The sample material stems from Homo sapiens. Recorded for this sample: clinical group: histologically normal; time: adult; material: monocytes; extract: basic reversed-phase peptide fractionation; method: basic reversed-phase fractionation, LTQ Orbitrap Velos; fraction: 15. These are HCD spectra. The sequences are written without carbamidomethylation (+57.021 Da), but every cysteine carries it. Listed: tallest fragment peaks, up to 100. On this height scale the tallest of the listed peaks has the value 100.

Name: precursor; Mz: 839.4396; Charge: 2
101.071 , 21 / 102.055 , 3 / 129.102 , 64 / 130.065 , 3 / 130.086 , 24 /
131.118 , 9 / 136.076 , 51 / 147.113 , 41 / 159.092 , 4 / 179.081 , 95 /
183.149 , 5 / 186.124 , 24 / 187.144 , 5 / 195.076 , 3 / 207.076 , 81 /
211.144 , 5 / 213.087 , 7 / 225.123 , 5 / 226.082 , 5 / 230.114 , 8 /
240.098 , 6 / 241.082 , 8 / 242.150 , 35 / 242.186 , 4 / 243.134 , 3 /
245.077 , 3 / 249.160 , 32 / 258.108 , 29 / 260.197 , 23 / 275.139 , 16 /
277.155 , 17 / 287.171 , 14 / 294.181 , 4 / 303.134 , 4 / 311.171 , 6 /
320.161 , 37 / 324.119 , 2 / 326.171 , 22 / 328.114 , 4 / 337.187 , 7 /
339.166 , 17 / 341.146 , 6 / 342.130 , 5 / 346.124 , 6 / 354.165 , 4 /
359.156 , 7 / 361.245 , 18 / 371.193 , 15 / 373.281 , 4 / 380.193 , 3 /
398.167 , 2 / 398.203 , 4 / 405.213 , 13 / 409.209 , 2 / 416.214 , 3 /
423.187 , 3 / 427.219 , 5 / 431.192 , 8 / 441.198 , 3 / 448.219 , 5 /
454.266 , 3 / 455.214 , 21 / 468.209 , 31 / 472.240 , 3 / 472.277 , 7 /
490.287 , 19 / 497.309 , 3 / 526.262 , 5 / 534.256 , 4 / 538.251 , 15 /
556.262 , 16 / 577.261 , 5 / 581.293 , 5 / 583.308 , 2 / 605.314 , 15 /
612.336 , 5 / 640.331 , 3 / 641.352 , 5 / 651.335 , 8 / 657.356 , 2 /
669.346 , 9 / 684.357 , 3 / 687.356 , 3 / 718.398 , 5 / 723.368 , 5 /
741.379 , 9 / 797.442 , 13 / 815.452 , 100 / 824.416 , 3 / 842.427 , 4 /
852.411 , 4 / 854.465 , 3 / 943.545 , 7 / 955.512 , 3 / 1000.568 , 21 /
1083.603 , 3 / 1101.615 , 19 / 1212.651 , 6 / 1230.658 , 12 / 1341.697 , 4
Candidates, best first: {"(+43.01)-YLQETGKPLDETLK": "99%"}
Modifications: carbamylation on the N-terminus | Elemental formula: C74H120N18O26 | Precursor error: +1.5 ppm | Taxon: Homo sapiens
Fragment ions: [(815.452, "y7"), (179.081, "a1"), (207.076, "b1"), (129.102, "y1-H2O"), (136.076, "imm. Y"), (147.113, "y1"), (320.161, "b2"), (242.150, "int. LQ"), (258.108, "int. QE"), (186.124, "int. GK"), (130.086, "y1-NH3"), (260.197, "y2"), (326.171, "int. PLD"), (1000.568, "y9"), (101.071, "imm. Q"), (455.214, "int. PLDE"), (1101.615, "y10"), (490.287, "y4"), (361.245, "y3"), (556.262, "int. PLDET"), (605.314, "y5"), (371.193, "int. LQE"), (287.171, "int. TGK"), (797.442, "y7-H2O"), (1230.658, "y11"), (669.346, "int. PLDETL"), (230.114, "int. QE-CO"), (431.192, "b3-NH3"), (943.545, "y8"), (359.156, "int. QET"), (472.277, "y8^2"), (1212.651, "y11-H2O"), (240.098, "int. QE-H2O"), (346.124, "int. DET"), (341.146, "int. QET-H2O"), (183.149, "int. PL-CO"), (577.261, "b4"), (448.219, "b3"), (211.144, "int. PL"), (718.398, "y6"), (1341.697, "y12-NH3"), (328.114, "int. DET-H2O"), (242.186, "y2-H2O"), (1083.603, "y10-H2O"), (472.240, "int. LQET"), (245.077, "int. DE"), (454.266, "int. KPLD"), (416.214, "int. ETGK"), (102.055, "imm. E")]